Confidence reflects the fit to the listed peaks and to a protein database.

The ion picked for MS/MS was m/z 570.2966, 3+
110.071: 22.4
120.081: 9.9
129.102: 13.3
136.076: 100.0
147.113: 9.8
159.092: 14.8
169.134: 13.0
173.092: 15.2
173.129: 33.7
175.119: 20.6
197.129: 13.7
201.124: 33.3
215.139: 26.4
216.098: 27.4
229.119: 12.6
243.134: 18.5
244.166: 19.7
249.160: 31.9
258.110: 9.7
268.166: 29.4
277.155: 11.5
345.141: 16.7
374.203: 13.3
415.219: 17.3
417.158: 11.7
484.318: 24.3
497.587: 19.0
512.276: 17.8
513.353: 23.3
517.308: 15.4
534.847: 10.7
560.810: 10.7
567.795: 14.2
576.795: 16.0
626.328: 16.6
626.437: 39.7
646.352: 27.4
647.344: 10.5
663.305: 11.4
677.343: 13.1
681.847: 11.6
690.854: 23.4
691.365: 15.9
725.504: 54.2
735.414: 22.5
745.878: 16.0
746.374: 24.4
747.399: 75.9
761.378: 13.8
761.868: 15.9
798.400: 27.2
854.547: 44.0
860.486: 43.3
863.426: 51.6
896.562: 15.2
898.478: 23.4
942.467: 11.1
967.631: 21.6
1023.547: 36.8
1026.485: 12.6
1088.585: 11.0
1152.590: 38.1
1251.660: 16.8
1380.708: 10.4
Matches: {"LSQEVEYLTEDVKR": "high"}
Mods: none
Theoretical neutral mass: 1707.8679 Da
Error: +0.0 ppm
Share of listed intensity explained: 54%
Protein: Nucleoprotein TPR (Tpr, F6ZDS4)
Protein's organism: Mus musculus
Observed mass: 1707.868 Da
Order not fixed by the main ion series: D11-K13
Labelled peaks: [(136.08, "imm(Y)"), (747.40, "y6"), (860.49, "y7"), (1152.59, "y9"), (1023.55, "y8"), (173.13, "a2"), (201.12, "b2"), (249.16, "int. YL-CO"), (646.35, "y5"), (216.10, "int. SQ"), (798.40, "y13²⁺"), (215.14, "int. LT"), (746.37, "y12-NH3²⁺"), (690.85, "y11²⁺"), (175.12, "y1"), (512.28, "y8²⁺"), (1251.66, "y10"), (345.14, "int. SQE"), (626.33, "y10²⁺"), (576.80, "y9²⁺"), (745.88, "y12-H2O²⁺"), (517.31, "y4"), (567.80, "y9-H2O²⁺"), (197.13, "int. LT-H2O"), (374.20, "y6²⁺"), (229.12, "int. EV"), (681.85, "y11-H2O²⁺"), (277.16, "int. YL"), (1380.71, "y11"), (258.11, "int. QE")]
Likely co-fragmented peptide: ATLEVILRPK/2 at m/z 570.36, with y1 147.11, b2 173.09, y2 244.17, b4 415.22, y4 513.35, y5 626.44, y6 725.50, y7 854.55, b8 896.56, y8 967.63

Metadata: Sample: Mus musculus. Sample details: material: primary myoblasts; genotype: floxed control (Tnf flox); time: 2 days differentiation; extract: nuclear protein fraction. The digestion used trypsin. The measurements used Orbitrap Exploris 480 as the mass spectrometer and HCD for fragmentation.